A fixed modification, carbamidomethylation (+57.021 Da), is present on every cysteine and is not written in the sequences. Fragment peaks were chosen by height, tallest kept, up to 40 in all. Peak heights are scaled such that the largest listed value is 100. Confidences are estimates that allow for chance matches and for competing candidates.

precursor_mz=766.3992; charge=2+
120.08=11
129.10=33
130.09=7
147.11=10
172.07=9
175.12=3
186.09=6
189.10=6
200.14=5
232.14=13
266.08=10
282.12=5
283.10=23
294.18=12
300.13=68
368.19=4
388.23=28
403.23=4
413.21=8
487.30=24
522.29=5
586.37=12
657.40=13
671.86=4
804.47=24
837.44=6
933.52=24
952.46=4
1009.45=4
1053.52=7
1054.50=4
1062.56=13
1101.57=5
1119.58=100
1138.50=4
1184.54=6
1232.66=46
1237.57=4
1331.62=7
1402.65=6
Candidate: NGQIGEEFAVVGVGR
How sure: 99%
Modifications: none | Calculated mass: 1530.7791 Da | Matched intensity: 75% | Observed mass: 1530.784 Da | Residues whose order the peaks leave open: N1-G2, G12-V13
Peak annotations: F immonium 120.08; b2 172.07; y1 175.12; int(GQ) 186.09; y2 232.14; b3-H2O 282.12; b3-NH3 283.10; b3 300.13; y4 388.23; b4 413.21; y5 487.30; y6 586.37; y7 657.40; y13-H2O++ 671.86; y8 804.47; y9 933.52; y10 1062.56; y11-H2O 1101.57; y11 1119.58; y12 1232.66

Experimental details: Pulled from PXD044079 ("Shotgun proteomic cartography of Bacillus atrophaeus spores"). Origin (species): Bacillus atrophaeus ATCC 9372. Sample conditions: strain: ATCC 9372; material: spores; extract: SDS-PAGE single band, trypsin digest. The protease used was trypsin. The experiment used Q Exactive HF as its mass spectrometer.